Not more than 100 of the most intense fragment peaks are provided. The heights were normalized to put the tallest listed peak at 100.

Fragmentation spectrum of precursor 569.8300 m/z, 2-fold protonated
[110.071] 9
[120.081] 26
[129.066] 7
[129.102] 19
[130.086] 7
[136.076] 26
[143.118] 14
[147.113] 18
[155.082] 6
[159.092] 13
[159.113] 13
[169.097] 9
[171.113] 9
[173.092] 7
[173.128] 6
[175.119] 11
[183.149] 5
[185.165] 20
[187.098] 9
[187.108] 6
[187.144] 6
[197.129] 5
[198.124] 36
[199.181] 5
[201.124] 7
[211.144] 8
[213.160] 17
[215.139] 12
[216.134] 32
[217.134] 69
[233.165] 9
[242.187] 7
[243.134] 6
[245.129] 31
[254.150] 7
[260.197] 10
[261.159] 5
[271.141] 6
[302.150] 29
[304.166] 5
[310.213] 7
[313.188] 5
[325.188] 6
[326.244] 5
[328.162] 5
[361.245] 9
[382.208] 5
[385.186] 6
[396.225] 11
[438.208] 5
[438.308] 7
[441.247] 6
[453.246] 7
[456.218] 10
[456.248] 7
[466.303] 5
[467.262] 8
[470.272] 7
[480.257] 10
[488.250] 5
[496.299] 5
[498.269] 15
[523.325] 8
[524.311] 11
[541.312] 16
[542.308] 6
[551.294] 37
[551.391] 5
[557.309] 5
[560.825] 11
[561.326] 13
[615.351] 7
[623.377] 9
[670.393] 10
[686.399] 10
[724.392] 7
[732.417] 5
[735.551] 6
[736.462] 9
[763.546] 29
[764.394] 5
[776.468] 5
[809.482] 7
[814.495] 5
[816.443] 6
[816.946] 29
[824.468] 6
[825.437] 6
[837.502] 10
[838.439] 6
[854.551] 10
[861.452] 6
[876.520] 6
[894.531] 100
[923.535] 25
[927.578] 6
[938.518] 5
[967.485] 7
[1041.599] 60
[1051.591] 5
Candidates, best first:
* PFGTLVYTIK: 0.99
Explained intensity: 42%; Protein's organism: Homo sapiens
Identified fragments: 894.531 (y8), 217.134 (a2), 1041.599 (y9), 245.129 (b2), 302.150 (b3), 136.076 (immonium Y), 120.081 (immonium F), 129.102 (y1-H2O), 147.113 (y1), 498.269 (b5-H2O), 561.326 (p-H2O(2+) M+1), 560.825 (p-H2O(2+)), 524.311 (y4), 837.502 (y7), 260.197 (y2), 736.462 (y6), 623.377 (y5), 361.245 (y3), 130.086 (y1-NH3), 615.351 (b6), 242.187 (y2-H2O), 861.452 (b8-H2O), 385.186 (b4-H2O), 876.520 (y8-H2O)

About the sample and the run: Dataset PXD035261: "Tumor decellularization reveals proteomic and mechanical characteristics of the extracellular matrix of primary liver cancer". The sample derives from Homo sapiens. Protease for the digest: trypsin. The instrument in this experiment was Orbitrap Fusion Lumos; ions were fragmented by HCD.